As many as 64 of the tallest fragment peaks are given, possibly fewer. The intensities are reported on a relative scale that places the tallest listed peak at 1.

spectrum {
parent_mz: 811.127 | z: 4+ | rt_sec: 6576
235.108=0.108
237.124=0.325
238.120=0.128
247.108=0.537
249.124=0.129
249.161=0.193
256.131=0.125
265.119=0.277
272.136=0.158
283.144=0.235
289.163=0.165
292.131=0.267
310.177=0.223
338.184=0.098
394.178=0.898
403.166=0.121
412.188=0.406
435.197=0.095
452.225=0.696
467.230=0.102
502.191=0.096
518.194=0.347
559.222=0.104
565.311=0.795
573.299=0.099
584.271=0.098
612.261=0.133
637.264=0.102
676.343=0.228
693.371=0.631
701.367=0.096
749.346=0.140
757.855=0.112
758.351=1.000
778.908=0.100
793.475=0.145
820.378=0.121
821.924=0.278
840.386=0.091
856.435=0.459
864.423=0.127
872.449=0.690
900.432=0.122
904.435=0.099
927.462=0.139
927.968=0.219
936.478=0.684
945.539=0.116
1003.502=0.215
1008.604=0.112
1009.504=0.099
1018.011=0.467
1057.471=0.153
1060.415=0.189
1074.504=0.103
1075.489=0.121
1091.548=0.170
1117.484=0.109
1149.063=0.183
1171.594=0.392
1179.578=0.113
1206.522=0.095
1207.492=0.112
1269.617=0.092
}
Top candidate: YTFM(+15.99)PSAMDFYQTSLRDPAFYQLYNR
Confidence in the match: 50%
Alternative assignments: YTFMPSAM(+15.99)DFYQTSLRDPAFYQLYNR, probability 50%
Localization is not certain.
What each peak is (top candidate): 289.163 -> y2 | 452.225 -> y3 | 565.311 -> y4 | 693.371 -> y5 | 856.435 -> y6 | 1003.502 -> y7 | 1171.594 -> y9 | 821.924 -> y13^2+ | 872.449 -> y14^2+ | 936.478 -> y15^2+ | 1018.011 -> y16^2+ | 1091.548 -> y17^2+ | 1149.063 -> y18^2+ | 265.119 -> b2 | 412.188 -> b3 | 559.222 -> b4 | 1060.415 -> b9 | 1207.492 -> b10 | 272.136 -> y2-NH3 | 435.197 -> y3-NH3 | 676.343 -> y5-NH3 | 927.968 -> y15-NH3^2+ | 1009.504 -> y16-NH3^2+ | 247.108 -> b2-H2O | 394.178 -> b3-H2O | 237.124 -> a2 | 238.120 -> int PSA-H2O | 249.124 -> int TF | 256.131 -> int PSA | 292.131 -> int YQ | 403.166 -> int M(+15.99)PSA

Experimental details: Derived from Bombyx mori. Recorded for this sample: material: whole animal; time: pupa, day 3 post-pupation; stage: pupa. Proteolytic enzyme: trypsin. The instrument was Orbitrap Exploris 480, and the fragmentation method was HCD.